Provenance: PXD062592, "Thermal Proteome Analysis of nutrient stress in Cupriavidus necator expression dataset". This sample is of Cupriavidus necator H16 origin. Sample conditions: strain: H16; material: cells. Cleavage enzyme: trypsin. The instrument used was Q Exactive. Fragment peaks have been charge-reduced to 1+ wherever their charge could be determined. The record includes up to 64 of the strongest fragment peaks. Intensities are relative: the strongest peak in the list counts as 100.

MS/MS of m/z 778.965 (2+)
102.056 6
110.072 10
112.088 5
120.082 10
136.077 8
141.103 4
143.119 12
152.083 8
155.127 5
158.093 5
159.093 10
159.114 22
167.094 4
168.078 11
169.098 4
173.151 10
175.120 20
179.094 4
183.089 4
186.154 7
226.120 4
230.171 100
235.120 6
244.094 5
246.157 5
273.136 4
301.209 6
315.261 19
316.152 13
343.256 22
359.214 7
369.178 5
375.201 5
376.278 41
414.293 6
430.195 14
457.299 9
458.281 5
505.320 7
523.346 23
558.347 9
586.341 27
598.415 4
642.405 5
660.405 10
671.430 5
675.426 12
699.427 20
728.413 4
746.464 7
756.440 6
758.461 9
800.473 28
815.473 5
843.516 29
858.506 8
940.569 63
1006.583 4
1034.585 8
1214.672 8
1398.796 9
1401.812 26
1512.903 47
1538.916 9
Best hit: [TMT6plex]-INELTPHFK[TMT6plex]
Est. probability: 99%
Calculated mass: 1555.9128 Da
Share of listed intensity explained: 43%
Cleavages seen: 8 of 8
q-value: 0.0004
Measured neutral mass: 1555.915 Da
Interpreted peaks:
intact tag: 230.171
y1: 376.278
b5: 800.473
b3: 586.341
y2: 523.346
b1: 343.256
b4: 699.427
a1: 315.261
imm(F): 120.082
y3: 660.405
imm(H): 110.072
a3: 558.347
b2: 457.299
y5: 858.506
y8: 1214.672
b7: 1034.585
imm(E): 102.056
a4: 671.430